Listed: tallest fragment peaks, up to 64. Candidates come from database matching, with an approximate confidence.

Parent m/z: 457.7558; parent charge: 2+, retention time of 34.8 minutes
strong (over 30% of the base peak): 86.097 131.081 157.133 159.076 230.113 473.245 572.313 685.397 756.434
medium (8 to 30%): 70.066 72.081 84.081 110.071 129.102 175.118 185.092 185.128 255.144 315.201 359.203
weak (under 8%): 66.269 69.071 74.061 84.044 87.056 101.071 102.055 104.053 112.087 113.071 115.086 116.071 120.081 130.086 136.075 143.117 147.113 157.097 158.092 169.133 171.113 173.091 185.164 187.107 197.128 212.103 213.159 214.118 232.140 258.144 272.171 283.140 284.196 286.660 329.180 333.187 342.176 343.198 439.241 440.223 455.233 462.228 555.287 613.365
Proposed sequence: SAAIVNSPR
Match confidence: 0.99
Other possibilities: none in contention
Mods: none
Chemical formula: C38H67N13O13
Monoisotopic mass: 913.4981 Da
Precursor error: -1.2 ppm
Share of listed intensity explained: 84%
Bonds covered: 7 of 8
Protein's organism: Mus musculus
Order not shown by the fragments: S1-A2
Ions assigned: immonium P 70.07; immonium V 72.08; immonium L/I 86.10; immonium N 87.06; immonium R-NH3 112.09; a(2) 131.08; int(SP-CO) 157.10; int(AI-CO) 157.13; y(1)-NH3 158.09; b(2) 159.08; y(1) 175.12; int(SP) 185.09; int(AI) 185.13; int(IV-CO) 185.16; b(3)-H2O 212.10; int(IV) 213.16; int(VN) 214.12; b(3) 230.11; y(2)-NH3 255.14; y(2) 272.17; int(AIV) 284.20; y(5)^2+ 286.66; a(4) 315.20; y(3)-NH3 342.18; b(4) 343.20; y(3) 359.20; y(4)-H2O 455.23; y(4) 473.25; y(5)-NH3 555.29; y(5) 572.31; y(6) 685.40; y(7) 756.43

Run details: Origin (species): Mus musculus. Conditions of this sample: strain: Pkd1 flox/flox; Pax8rtTA; TetOCre; material: primary kidney cell culture; extract: anti-Anks3 immunoprecipitate, 75 kDa gel band. Enzymatic digestion was performed using trypsin. Spectrometer: Q Exactive Plus.